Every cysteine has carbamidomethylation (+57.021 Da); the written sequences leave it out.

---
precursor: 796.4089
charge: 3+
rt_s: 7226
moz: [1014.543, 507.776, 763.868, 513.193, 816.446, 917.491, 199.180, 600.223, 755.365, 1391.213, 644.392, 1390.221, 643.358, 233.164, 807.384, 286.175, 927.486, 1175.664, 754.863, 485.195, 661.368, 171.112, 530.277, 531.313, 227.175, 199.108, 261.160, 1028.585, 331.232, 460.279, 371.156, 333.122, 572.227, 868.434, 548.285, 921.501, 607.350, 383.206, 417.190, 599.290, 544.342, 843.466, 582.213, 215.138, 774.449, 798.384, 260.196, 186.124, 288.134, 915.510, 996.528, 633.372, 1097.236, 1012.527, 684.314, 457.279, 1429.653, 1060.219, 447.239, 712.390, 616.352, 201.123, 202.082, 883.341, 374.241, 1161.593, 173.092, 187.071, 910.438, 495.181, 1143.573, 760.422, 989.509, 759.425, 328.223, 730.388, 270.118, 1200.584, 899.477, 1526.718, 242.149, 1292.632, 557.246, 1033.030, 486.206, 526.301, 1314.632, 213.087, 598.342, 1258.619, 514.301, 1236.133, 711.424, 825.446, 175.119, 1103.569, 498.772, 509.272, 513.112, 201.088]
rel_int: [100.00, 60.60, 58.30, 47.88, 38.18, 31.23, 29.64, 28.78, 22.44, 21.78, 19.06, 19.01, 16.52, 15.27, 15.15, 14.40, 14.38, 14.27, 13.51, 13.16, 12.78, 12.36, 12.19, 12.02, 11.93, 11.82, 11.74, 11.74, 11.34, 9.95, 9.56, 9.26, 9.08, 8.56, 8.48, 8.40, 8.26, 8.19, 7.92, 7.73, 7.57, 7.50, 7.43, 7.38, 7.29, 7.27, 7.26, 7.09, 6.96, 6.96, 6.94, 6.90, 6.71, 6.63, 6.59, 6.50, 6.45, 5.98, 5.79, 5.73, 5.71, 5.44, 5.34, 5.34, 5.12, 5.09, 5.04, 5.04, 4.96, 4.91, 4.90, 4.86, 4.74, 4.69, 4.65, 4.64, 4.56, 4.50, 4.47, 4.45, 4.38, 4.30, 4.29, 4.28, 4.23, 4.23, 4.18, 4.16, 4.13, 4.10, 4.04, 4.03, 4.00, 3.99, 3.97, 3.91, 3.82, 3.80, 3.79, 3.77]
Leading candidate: LFWTLLSPN[+0.9840]GGGEPTGDLAEAIK
Assignment confidence: 0.90
PTMs: deamidation on N9
Molecular formula: C109H167N25O35
Mass error: -0.3 ppm
Bonds covered: 17 of 22
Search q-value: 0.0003
Species: Bacillus atrophaeus
Order taken from the database: L1-F2, P8-N9, I22-K23
Fragment assignments:
171.112  internal PT-CO
173.092  internal AE-CO
187.071  internal GE
199.108  internal PT
199.180  internal LL-CO
201.088  internal AE
201.123  internal LS
213.087  internal PN[+0.9840]
215.138  internal TL
227.175  internal LL
233.164  a2
260.196  y2
261.160  b2
288.134  internal WT
328.223  internal TLL
331.232  y3
371.156  internal PTGD
447.239  b3
460.279  y4
498.772  y10-H2O²⁺
507.776  y10²⁺
513.193  internal PN[+0.9840]GGGE
514.301  internal WTLL
530.277  b4-H2O
531.313  y5
548.285  b4
633.372  a5
643.358  b5-H2O
644.392  y6
661.368  b5
754.863  y16-H2O²⁺
755.365  y16-NH3²⁺
759.425  y7
763.868  y16²⁺
774.449  b6
798.384  y17-H2O²⁺
807.384  y17²⁺
816.446  y8
843.466  b7-H2O
899.477  y9-H2O
917.491  y9
996.528  y10-H2O
1014.543  y10
1143.573  y11
1314.632  y14
1526.718  y16

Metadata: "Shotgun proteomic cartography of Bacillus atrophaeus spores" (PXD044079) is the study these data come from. The sample originates from Bacillus atrophaeus ATCC 9372. Recorded for this sample: strain: ATCC 9372; material: spores; extract: SDS-PAGE single band, trypsin digest. The peptides result from digestion with trypsin. Note that the instrument was Q Exactive HF.